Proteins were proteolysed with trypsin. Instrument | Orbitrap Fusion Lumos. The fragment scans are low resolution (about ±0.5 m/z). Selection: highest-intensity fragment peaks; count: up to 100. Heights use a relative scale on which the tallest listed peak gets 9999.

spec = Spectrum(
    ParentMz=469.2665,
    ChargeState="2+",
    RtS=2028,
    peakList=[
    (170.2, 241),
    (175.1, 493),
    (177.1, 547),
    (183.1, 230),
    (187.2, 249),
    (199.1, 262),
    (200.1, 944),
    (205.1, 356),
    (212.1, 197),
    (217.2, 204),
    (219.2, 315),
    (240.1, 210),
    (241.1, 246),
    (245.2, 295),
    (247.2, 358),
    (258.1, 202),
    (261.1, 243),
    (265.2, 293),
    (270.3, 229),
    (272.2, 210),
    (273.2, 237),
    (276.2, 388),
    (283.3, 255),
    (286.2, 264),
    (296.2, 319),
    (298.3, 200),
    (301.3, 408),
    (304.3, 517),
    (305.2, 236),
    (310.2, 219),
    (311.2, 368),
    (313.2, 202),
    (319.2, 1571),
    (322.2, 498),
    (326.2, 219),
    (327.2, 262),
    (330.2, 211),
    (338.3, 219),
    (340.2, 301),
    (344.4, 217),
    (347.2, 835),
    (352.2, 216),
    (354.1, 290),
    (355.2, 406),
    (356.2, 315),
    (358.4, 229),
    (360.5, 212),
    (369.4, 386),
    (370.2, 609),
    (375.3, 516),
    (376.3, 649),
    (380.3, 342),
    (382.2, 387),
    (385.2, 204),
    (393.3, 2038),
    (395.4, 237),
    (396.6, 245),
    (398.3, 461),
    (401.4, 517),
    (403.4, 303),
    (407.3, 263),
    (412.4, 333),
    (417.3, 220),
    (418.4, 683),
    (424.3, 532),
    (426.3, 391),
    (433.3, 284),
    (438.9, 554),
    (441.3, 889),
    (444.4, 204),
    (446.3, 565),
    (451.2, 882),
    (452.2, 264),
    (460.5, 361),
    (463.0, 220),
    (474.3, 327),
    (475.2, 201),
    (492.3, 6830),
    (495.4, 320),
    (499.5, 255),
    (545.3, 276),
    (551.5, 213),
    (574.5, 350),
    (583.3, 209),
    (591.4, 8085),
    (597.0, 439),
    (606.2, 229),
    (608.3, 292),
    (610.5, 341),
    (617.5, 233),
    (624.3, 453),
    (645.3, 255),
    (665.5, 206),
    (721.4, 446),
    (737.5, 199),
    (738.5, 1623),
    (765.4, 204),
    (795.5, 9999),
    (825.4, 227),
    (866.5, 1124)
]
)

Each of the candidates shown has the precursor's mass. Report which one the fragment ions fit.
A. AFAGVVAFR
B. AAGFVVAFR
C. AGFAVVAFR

B

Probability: 0.99
Ion assignments: 175.1 -> y1+ | 322.2 -> y2+ | 393.3 -> y3+ | 492.3 -> y4+ | 591.4 -> y5+ | 738.5 -> y6+ | 795.5 -> y7+ | 866.5 -> y8+ | 200.1 -> b3+ | 347.2 -> b4+ | 446.3 -> b5+ | 545.3 -> b6+ | 721.4 -> y6-NH3+ | 319.2 -> a4+